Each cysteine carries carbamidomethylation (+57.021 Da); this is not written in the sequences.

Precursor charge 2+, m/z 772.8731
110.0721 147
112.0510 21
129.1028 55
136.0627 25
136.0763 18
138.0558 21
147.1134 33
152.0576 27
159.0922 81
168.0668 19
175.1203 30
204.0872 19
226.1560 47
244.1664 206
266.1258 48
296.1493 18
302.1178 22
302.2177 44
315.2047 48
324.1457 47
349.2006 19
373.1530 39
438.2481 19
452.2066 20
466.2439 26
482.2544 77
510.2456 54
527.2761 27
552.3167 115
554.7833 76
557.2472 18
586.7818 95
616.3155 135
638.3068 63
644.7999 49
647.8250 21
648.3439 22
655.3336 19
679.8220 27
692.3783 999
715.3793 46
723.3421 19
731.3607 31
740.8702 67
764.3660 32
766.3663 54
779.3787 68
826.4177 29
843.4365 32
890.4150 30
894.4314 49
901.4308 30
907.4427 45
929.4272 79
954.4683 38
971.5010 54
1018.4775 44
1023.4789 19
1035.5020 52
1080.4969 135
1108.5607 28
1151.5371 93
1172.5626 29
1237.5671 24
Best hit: VSWHQQYPGM(ox)APK
Assignment confidence: 95%
Alternatives: n/a
PTMs: oxidation on M10 | Elemental formula: C70H101N19O19S | Error: +4.8 ppm | Share of listed intensity explained: 52% | Bond coverage: 10 of 12 | Precursor neutral mass: 1543.732 Da | Residues whose order the peaks leave open: P8-M10
What each peak is: H immonium (110.0721), y1-H2O (129.1028), Y immonium (136.0763), y1 (147.1134), W immonium (159.0922), y2-H2O (226.1560), y2 (244.1664), internal PGM(ox) (302.1178), y3 (315.2047), internal PGM(ox)A (373.1530), internal WHQ (452.2066), a4 (482.2544), b4 (510.2456), y6-CH4SO (552.3167), y10-CH4SO²⁺ (554.7833), internal HQQY (557.2472), y10²⁺ (586.7818), y6 (616.3155), b5 (638.3068), y11-CH4SO²⁺ (647.8250), y11²⁺ (679.8220), y7-CH4SO (715.3793), y12²⁺ (723.3421), p-CH4SO²⁺ (740.8702), p-NH3²⁺ (764.3660), b6 (766.3663), y7 (779.3787), y8-CH4SO (843.4365), y8-NH3 (890.4150), a7 (901.4308), y8 (907.4427), b7 (929.4272), y9-CH4SO (971.5010), y9-NH3 (1018.4775), y9 (1035.5020), y10-CH4SO (1108.5607), y10 (1172.5626)
Likely co-fragmented peptide: IGSHAGEYGGEALER/2 at m/z 773.37, with y1 (175.1203), b5 (466.2439), y8 (894.4314), y9 (1023.4789), y10 (1080.4969), y11 (1151.5371)

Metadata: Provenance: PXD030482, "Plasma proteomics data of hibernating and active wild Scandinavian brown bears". Organism of origin: Ursus arctos arctos. Sample conditions: material: blood plasma (EDTA); extract: 50K MWCO filter permeate. The peptides come from proteins digested with trypsin. Mass spectrometer Q Exactive HF, fragmentation HCD.